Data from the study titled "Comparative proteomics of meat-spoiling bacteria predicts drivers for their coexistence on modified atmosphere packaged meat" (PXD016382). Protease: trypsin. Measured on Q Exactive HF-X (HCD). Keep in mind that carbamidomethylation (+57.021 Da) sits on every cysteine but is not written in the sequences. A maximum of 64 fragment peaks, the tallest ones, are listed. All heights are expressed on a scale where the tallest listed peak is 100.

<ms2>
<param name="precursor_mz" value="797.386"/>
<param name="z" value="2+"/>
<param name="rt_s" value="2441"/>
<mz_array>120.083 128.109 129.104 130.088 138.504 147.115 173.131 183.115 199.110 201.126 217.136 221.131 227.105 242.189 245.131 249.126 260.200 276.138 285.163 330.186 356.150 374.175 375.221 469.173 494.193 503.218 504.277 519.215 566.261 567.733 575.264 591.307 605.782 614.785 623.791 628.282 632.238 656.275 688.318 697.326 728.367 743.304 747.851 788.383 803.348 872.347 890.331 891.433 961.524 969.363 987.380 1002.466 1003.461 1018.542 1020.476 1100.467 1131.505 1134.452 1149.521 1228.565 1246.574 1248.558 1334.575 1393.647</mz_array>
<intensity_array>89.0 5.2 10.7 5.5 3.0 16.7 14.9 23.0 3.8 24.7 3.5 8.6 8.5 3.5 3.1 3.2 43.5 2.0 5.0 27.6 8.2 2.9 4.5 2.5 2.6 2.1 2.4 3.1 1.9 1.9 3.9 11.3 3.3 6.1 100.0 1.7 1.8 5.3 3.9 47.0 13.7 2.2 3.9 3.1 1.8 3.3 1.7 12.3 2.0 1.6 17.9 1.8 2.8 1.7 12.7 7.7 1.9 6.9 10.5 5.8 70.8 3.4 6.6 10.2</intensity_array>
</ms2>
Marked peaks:
120.083: immonium F
129.104: y1-H2O
130.088: y1-NH3
147.115: y1
173.131: a2
183.115: b2-H2O
199.110: internal PE-CO
201.126: b2
217.136: internal FP-CO
221.131: internal TF-CO
227.105: internal PE
242.189: y2-H2O
245.131: internal FP
249.126: internal TF
260.200: y2
330.186: b3-H2O
356.150: internal PEE
374.175: internal FPE
469.173: internal HSED
503.218: internal FPEE
504.277: y4
519.215: internal PEEY
566.261: y9-H2O 2+
575.264: y9 2+
591.307: y5
614.785: y10-H2O 2+
623.791: y10 2+
656.275: internal PEEYH
688.318: y11-H2O 2+
697.326: y11 2+
728.367: y6
743.304: internal PEEYHS
747.851: y12 2+
788.383: parent-H2O 2+
891.433: y7
1002.466: y8-H2O
1003.461: b8
1020.476: y8
1131.505: y9-H2O
1149.521: y9
1228.565: y10-H2O
1246.574: y10
1334.575: b11
1393.647: y11
Suggested sequence: VTFPEEYHSEDLK
Certainty: firm
Mods: none
Calculated mass: 1592.7359 Da
Backbone bonds with an ion: 11 of 12
Order not fixed by the main ion series: E10-D11